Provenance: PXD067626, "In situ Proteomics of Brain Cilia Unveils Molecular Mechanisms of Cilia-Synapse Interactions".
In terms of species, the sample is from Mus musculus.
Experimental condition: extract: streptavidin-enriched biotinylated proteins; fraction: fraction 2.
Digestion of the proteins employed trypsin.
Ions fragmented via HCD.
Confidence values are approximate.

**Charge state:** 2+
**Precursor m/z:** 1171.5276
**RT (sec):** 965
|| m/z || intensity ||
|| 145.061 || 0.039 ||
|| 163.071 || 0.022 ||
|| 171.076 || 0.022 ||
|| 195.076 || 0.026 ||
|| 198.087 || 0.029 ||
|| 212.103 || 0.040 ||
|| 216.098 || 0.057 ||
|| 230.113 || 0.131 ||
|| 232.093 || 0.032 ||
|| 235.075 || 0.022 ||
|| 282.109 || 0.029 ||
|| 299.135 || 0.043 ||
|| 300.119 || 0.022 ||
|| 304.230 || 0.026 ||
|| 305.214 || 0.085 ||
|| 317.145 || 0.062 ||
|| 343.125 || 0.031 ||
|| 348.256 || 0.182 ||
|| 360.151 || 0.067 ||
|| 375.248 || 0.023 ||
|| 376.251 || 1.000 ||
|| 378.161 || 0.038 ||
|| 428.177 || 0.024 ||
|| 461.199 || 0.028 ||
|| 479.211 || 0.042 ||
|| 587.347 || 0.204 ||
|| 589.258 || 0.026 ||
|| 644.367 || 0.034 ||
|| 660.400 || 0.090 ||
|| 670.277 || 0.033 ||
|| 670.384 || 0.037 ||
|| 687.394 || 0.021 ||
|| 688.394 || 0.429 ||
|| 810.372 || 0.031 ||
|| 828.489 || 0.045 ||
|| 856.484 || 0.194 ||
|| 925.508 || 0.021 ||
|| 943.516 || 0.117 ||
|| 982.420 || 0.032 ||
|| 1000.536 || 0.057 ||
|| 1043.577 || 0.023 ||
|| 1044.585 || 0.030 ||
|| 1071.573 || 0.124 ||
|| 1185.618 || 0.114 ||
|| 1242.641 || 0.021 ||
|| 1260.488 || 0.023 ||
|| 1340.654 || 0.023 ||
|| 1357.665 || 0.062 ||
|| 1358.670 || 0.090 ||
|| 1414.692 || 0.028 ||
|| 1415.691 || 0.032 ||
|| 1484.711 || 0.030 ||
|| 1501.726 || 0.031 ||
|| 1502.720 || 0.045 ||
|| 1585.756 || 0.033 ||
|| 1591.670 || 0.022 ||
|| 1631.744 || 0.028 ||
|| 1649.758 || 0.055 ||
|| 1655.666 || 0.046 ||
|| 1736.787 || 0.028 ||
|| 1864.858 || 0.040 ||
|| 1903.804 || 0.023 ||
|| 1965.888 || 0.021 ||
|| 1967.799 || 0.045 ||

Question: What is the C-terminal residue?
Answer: That is serine (S).

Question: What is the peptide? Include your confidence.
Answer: (tmtpro)-APNTPASGANGDGSM(ox)SQTQSGS
Conf.: firm, 99%
Also possible: none close

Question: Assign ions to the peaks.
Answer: [(145.061, "y2-H2O"), (163.071, "y2"), (198.087, "internal NT-H2O"), (212.103, "internal PN"), (216.098, "internal NT"), (230.113, "internal QT"), (232.093, "y3-H2O"), (235.075, "internal SM(ox)"), (299.135, "internal SQT-H2O"), (305.214, "intact tag"), (317.145, "internal SQT"), (348.256, "a1"), (360.151, "y4-H2O"), (376.251, "b1"), (378.161, "y4"), (461.199, "y5-H2O"), (479.211, "y5"), (587.347, "b3"), (589.258, "y6-H2O"), (660.400, "a4"), (670.384, "b4-H2O"), (688.394, "b4"), (828.489, "a6"), (856.484, "b6"), (925.508, "b7-H2O"), (943.516, "b7"), (1000.536, "b8"), (1043.577, "a9"), (1044.585, "a9 iso1"), (1071.573, "b9"), (1185.618, "b10"), (1242.641, "b11"), (1357.665, "b12"), (1358.670, "b12 iso1"), (1414.692, "b13"), (1415.691, "b13 iso1"), (1501.726, "b14"), (1502.720, "b14 iso1")]

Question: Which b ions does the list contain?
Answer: b1, b3, b4, b6, b7, b8, b9, b10, b11, b12, b13 and b14.

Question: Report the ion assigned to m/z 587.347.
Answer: m/z: 587.347 | Ion: b3 | Description: the first 3 residues (APN), charge 1+